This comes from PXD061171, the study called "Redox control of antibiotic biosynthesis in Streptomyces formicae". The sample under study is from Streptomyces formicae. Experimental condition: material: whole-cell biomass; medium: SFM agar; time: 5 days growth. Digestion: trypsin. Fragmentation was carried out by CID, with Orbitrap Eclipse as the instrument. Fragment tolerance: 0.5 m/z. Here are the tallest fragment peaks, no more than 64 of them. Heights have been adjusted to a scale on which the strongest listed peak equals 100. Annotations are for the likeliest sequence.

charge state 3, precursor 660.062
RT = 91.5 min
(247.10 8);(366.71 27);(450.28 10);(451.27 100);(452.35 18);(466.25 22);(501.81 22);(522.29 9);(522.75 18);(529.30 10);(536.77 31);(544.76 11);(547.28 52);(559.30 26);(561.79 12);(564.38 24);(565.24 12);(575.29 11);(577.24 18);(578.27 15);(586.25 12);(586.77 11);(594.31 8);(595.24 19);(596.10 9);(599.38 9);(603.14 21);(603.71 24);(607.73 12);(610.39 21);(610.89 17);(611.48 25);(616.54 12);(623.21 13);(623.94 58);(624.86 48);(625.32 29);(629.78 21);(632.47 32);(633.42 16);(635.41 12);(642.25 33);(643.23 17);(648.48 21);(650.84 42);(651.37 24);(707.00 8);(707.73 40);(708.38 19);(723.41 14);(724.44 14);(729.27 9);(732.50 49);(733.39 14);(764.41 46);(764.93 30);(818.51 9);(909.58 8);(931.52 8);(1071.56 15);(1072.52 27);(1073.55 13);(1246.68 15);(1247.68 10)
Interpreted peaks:
| m/z | ion |
|---|---|
| 366.71 | y4(2+) |
| 451.27 | y1 |
| 452.35 | y1 M+1 |
| 466.25 | b6(2+) |
| 501.81 | b7(2+) |
| 559.30 | b8(2+) |
| 564.38 | y2 |
| 623.94 | b9(2+) |
| 635.41 | y3 |
| 707.73 | b11(2+) |
| 732.50 | y4 |
| 733.39 | y4 M+1 |
| 764.41 | b12(2+) |
| 818.51 | b5 |
| 931.52 | b6 |
| 1246.68 | b9 |
| 1247.68 | b9 M+1 |
Best candidate: (+304.21)-TLAEVLADEPALK(+304.21) (0.99)
Modifications: a TMTpro tag on the N-terminus and a TMTpro tag on K13
Chemical formula: C77[13C]14H154N16[15N]4O27
Theoretical neutral mass: 1977.1643 Da
Share of listed intensity explained: 37%
Bonds covered: 8 of 12
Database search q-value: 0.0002
Protein match: 3-carboxy-cis,cis-muconate cycloisomerase (KY5_7040c, A0A291QKG2)
Species: Streptomyces formicae
Order not fixed by the main ion series: T1-V5